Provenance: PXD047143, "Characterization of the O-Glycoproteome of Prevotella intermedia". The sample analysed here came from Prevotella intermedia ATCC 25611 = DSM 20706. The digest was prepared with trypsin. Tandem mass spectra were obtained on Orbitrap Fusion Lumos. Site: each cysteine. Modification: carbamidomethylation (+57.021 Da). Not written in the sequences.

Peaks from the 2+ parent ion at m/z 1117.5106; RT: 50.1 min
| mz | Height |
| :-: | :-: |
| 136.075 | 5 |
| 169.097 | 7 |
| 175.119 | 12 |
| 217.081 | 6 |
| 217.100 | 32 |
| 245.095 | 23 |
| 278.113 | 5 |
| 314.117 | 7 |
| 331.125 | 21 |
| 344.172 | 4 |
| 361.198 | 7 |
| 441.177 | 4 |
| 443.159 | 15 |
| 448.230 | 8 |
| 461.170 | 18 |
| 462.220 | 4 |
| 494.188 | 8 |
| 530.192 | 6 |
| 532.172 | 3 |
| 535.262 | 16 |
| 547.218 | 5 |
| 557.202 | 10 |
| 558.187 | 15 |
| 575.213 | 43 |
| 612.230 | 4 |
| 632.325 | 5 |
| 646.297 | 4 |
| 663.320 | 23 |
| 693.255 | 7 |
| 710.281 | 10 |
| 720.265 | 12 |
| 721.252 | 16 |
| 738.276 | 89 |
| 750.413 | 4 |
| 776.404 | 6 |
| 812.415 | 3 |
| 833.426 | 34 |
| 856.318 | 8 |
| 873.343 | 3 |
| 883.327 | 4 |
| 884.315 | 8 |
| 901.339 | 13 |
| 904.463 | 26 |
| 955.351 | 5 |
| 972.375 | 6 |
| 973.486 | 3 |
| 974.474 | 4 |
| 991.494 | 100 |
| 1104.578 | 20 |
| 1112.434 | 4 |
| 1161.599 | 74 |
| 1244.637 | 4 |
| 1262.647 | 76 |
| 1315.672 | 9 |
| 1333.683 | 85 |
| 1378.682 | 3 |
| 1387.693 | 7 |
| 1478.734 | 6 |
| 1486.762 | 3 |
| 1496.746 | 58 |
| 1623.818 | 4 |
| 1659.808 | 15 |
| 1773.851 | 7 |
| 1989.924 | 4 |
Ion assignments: 175.119 -> y1 +R, 361.198 -> y2 +W, 448.230 -> y3 +S, 535.262 -> y4 +S, 663.320 -> y5 +Q, 776.404 -> y6 +I, 833.426 -> y7 +G, 904.463 -> y8 +A, 991.494 -> y9 +S, 1104.578 -> y10 +L, 1161.599 -> y11 +G, 1262.647 -> y12 +T, 1333.683 -> y13 +A, 1496.746 -> y14 +Y, 1659.808 -> y15 +Y, 1773.851 -> y16 +N, 1989.924 -> y18 +SE, 245.095 -> b2 +[Delta:H(2)C(2)]-SM, 461.170 -> b4 +SE, 575.213 -> b5 +N, 738.276 -> b6 +Y, 901.339 -> b7 +Y, 972.375 -> b8 +A, 344.172 -> y2-17, 646.297 -> y5-17, 973.486 -> y9-18, 974.474 -> y9-17, 1244.637 -> y12-18, 1315.672 -> y13-18, 1478.734 -> y14-18, 314.117 -> b3-18, 443.159 -> b4-18, 557.202 -> b5-18, 558.187 -> b5-17, 720.265 -> b6-18, 721.252 -> b6-17, 883.327 -> b7-18, 884.315 -> b7-17, 955.351 -> b8-17, 1112.434 -> b10-18, 217.100 -> a2, 547.218 -> a5, 710.281 -> a6, 873.343 -> a7, 217.081 -> SE internal, 278.113 -> NY internal, 331.125 -> SEN internal, 441.177 -> NYY internal, 494.188 -> SENY internal, 136.075 -> Imm-Y
Candidate peptides:
1. [Delta:H(2)C(2)]-SMSENYYATGLSAGIQSSWR	30%
2. [Delta:H(2)C(2)]-SMSENYYATGISAGIQSSWR	30%
Precursor neutral mass: 2233.007 Da